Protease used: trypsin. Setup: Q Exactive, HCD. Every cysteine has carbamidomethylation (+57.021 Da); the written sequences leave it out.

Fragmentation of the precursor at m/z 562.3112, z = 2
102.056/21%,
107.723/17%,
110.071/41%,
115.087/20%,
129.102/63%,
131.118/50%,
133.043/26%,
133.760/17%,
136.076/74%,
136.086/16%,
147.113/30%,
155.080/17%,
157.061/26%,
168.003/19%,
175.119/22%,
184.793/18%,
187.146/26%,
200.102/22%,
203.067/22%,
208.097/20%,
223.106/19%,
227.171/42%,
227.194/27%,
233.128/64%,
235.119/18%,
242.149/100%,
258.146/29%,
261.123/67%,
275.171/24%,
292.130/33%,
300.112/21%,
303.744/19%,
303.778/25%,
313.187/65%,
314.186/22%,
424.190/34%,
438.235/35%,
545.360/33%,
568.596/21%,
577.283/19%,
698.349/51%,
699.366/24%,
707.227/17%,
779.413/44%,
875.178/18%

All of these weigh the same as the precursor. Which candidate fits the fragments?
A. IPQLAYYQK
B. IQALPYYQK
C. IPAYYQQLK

Option B. Per candidate, the matched b and y ions number 3 for A, 6 for B and 1 for C.

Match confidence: 99%
Peak labels:
m/z 129.102: y1-H2O
m/z 136.076: imm. Y
m/z 147.113: y1
m/z 242.149: b2
m/z 258.146: y2-NH3
m/z 275.171: y2
m/z 313.187: b3
m/z 438.235: y3
m/z 698.349: y5